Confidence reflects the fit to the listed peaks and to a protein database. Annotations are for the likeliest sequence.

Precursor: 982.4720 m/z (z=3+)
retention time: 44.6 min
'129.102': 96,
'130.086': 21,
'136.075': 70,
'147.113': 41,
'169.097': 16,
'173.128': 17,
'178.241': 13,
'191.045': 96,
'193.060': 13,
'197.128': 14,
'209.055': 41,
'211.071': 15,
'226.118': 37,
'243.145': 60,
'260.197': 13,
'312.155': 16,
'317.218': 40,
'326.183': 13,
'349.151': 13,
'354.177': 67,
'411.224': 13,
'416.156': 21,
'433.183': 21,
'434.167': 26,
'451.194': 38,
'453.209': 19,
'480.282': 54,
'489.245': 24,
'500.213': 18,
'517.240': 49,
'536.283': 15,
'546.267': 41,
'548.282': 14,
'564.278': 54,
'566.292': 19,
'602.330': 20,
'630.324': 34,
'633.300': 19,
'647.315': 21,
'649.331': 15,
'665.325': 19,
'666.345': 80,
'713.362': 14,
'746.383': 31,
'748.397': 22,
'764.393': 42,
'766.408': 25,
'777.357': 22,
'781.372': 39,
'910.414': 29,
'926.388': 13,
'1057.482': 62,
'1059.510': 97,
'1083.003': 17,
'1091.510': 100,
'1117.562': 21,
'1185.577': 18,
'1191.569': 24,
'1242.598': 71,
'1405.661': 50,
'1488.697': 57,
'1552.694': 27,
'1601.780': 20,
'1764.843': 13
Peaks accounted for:
y(1)-H2O: 129.10
y(1)-NH3: 130.09
imm. Y: 136.08
y(1): 147.11
int PA: 169.10
b(2)-H2O: 191.05
int VP: 197.13
b(2): 209.06
int PAG: 226.12
int NK: 243.15
y(2): 260.20
y(3): 317.22
int GQY: 349.15
int PAGQ: 354.18
b(4)-H2O: 433.18
b(4)-NH3: 434.17
b(4): 451.19
y(4): 480.28
int PAGQY: 517.24
a(5): 536.28
b(5)-H2O: 546.27
b(5): 564.28
int PAGQYI: 630.32
b(6)-H2O: 647.32
b(6): 665.33
y(6): 666.35
b(7)-H2O: 746.38
b(7): 764.39
y(7): 781.37
y(8): 910.41
y(9): 1057.48
y(19)-CH4SO²⁺: 1059.51
y(19)²⁺: 1091.51
b(11): 1117.56
y(10): 1185.58
y(21)²⁺: 1191.57
y(11): 1242.60
y(12): 1405.66
y(13)-CH4SO: 1488.70
y(13): 1552.69
y(14)-CH4SO: 1601.78
y(15)-CH4SO: 1764.84
Possible identities: {"EGNKITVPAGQYIM[Oxidation]YGKFEDGEYGIK with a sodium ion in place of a proton (+21.982 Da) (unlocalised)": 0.90}
Neutral mass: 2944.394 Da

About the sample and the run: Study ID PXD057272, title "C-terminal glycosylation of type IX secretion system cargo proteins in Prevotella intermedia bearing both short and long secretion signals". The sample comes from Prevotella intermedia ATCC 25611 = DSM 20706. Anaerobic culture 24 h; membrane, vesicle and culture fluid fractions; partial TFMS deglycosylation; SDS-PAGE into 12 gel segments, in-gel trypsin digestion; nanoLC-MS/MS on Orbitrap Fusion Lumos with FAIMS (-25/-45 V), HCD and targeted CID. Conditions of this sample: strain: ATCC 25611; medium: brain-heart infusion and tryptic soy broth with hemin, vitamin K and cysteine; time: 24 h growth. Proteins were digested with trypsin. Instrument: Orbitrap Fusion Lumos.